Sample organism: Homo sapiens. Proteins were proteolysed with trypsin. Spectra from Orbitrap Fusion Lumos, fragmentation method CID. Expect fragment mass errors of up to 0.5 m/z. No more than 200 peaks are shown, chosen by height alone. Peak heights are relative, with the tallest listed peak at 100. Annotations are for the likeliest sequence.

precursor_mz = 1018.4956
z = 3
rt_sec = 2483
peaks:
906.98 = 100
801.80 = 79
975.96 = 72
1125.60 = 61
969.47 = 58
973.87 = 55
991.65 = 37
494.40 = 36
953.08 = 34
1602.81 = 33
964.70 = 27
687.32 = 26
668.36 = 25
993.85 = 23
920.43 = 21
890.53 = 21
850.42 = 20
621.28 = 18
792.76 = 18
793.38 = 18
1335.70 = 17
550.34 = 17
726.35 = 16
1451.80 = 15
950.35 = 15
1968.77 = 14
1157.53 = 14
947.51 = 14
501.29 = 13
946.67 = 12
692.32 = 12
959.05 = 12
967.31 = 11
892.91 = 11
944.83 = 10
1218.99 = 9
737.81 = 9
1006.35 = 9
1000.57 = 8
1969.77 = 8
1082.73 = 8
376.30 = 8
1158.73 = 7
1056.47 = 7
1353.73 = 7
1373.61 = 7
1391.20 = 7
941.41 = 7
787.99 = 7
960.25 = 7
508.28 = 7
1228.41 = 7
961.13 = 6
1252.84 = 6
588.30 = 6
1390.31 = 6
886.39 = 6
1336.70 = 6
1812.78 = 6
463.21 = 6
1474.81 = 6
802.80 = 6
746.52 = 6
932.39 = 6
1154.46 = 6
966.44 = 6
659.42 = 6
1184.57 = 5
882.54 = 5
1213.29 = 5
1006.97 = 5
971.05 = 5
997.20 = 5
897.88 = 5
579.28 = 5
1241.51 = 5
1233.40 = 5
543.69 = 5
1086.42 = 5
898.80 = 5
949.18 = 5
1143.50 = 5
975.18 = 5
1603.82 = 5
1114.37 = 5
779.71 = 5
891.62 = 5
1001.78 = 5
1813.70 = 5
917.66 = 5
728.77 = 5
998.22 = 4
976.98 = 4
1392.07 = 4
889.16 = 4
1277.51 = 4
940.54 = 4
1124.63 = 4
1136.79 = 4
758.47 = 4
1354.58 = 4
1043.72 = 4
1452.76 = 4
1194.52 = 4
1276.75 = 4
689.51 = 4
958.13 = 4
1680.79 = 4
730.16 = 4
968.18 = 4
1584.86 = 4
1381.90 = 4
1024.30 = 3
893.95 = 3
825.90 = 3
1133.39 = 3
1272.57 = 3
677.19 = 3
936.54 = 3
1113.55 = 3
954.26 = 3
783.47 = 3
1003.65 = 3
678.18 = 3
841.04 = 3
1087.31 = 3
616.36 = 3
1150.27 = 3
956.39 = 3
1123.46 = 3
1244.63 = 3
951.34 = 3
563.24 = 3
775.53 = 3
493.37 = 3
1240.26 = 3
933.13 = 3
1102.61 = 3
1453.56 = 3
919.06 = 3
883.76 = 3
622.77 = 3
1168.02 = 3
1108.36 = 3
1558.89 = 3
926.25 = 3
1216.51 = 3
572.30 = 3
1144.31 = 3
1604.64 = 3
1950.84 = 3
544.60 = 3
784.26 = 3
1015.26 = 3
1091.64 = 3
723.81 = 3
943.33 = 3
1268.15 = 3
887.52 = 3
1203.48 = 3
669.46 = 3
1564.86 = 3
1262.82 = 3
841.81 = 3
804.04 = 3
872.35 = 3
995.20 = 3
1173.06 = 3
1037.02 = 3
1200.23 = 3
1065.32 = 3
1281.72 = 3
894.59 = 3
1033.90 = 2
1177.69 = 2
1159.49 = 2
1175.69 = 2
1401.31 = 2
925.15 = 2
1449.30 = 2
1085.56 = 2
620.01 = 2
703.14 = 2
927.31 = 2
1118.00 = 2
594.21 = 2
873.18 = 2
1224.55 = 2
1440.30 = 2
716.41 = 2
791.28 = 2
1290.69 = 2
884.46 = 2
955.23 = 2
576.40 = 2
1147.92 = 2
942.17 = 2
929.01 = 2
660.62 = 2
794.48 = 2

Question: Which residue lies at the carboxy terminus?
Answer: Lysine [K].

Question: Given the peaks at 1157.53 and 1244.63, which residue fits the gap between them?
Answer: The observed gap, 87.10, agrees with the residue mass of serine (S), 87.03.

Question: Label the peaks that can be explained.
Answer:
376.30 → y1+
463.21 → y2+
494.40 → y8++
501.29 → b2+
550.34 → y3+
621.28 → y4+ or y10++
687.32 → b4+
692.32 → y5+
726.35 → y12++
737.81 → b12++
758.47 → b5+
793.38 → y6+
794.48 → y6+ isotope
801.80 → b13++
850.42 → b14++
886.39 → b6+
887.52 → b6+ isotope
890.53 → y7+
891.62 → y7+ isotope
906.98 → b15++
950.35 → b16++
969.47 → y8-H2O+
1082.73 → b18++
1157.53 → b9+
1241.51 → y10+
1244.63 → b10+
1290.69 → b24-H3PO4++
1373.61 → b11+
1451.80 → y12+
1452.76 → y12+ isotope
1474.81 → b12+
1602.81 → b13+
1603.82 → b13+ isotope
1680.79 → y14+

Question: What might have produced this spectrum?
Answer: [+229.1629]-RDGEAQEAASETQPLSS[+79.9663]PPTAASSK[+229.1629], probability 0.90; else [+229.1629]-RDGEAQEAASETQPLS[+79.9663]SPPTAASSK[+229.1629], probability 0.05
Localization is not certain.

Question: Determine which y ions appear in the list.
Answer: y1, y2, y3, y5, y6, y7, y8, y10, y12 and y14.